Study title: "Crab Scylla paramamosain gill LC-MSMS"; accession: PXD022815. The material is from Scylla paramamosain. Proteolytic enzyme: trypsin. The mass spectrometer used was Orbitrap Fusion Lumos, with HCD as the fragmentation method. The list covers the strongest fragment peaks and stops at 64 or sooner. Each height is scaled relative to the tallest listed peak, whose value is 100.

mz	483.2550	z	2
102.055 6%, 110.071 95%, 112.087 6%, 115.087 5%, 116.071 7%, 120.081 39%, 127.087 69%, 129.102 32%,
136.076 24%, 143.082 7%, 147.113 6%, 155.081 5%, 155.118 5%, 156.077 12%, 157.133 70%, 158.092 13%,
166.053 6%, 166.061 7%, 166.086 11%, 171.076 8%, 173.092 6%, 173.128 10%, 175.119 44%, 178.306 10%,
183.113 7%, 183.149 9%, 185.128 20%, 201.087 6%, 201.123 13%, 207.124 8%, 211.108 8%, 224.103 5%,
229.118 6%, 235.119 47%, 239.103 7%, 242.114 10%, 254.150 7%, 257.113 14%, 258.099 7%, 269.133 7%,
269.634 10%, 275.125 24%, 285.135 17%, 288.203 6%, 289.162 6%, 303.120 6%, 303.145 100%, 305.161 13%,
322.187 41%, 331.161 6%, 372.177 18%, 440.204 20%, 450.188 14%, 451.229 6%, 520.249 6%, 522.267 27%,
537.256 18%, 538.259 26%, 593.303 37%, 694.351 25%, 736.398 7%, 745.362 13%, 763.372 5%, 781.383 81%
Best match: ALSTAAEFR (99%)
Modifications: none | Molecular formula: C42H68N12O14 | Calculated mass: 964.4978 Da | Precursor mass error: -2.4 ppm | Cleavages seen: 7 of 8 | Protein: Transcriptional activator protein Pur-alpha (O3P69_001108, A0AAW0UP00) | Species: Scylla paramamosain | Precursor neutral mass: 964.495 Da | Cleavage: one end was not made by the enzyme | Residues whose order the peaks leave open: A1-L2
Annotated peaks:
ion	m/z
immonium E	102.055
immonium R-NH3	112.087
immonium F	120.081
a2	157.133
y1-NH3	158.092
y1	175.119
b2	185.128
b3-H2O	254.150
y2-NH3	305.161
y2	322.187
STAA internal	331.161
y3	451.229
y4	522.267
y5	593.303
y6	694.351
y7-H2O	763.372
y7	781.383